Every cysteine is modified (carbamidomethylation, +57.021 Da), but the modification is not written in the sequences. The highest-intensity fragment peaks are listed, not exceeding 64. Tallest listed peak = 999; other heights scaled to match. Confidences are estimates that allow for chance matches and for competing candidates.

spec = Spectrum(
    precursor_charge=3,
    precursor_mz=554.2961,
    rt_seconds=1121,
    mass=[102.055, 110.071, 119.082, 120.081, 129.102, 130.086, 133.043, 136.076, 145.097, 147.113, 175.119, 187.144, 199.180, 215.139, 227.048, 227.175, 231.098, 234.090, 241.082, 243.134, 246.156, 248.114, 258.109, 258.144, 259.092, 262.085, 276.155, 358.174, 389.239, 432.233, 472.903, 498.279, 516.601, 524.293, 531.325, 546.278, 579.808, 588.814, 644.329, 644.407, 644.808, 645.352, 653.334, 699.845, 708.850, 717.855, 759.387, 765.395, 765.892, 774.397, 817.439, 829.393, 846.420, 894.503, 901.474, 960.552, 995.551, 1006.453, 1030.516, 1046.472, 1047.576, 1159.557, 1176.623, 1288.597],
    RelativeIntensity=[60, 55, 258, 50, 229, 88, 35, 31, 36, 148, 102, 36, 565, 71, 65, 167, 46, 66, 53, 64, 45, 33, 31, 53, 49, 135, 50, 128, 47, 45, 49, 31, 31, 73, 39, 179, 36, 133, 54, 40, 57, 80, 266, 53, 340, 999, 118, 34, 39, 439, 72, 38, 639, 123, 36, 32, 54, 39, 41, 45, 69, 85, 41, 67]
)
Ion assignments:
147.113,y1
276.155,y2
389.239,y3
960.552,y8
1047.576,y9
524.293,y9++
1176.623,y10
588.814,y10++
653.334,y11++
717.855,y12++
774.397,y13++
516.601,y13+++
227.175,b2
129.102,y1-H2O
130.086,y1-NH3
258.144,y2-H2O
579.808,y10-H2O++
644.329,y11-H2O++
708.850,y12-H2O++
765.395,y13-H2O++
199.180,a2
215.139,internal-LE-CO
231.098,internal-EE-CO
241.082,internal-EE-H2O
243.134,internal-LE
259.092,internal-EE
102.055,E immonium
765.892,y13-H2O++ isotope
Putative peptide: LLEEESSKRAELEK (confidence 0.99)
Mods: none
Formula: C70H121N19O27
Mass error: -0.9 ppm
Backbone bonds with an ion: 9 of 13
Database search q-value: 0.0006
Neutral mass: 1659.866 Da
Order not fixed by the main ion series: S7-E11

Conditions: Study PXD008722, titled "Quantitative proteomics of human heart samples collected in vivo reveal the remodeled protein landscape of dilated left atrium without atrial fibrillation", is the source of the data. The sample derives from Homo sapiens. The sample: material: right atrium biopsy; clinical group: mitral valve regurgitation; fraction: 2. Peptides were produced with trypsin as the protease. Spectra from Q Exactive, fragmentation method HCD.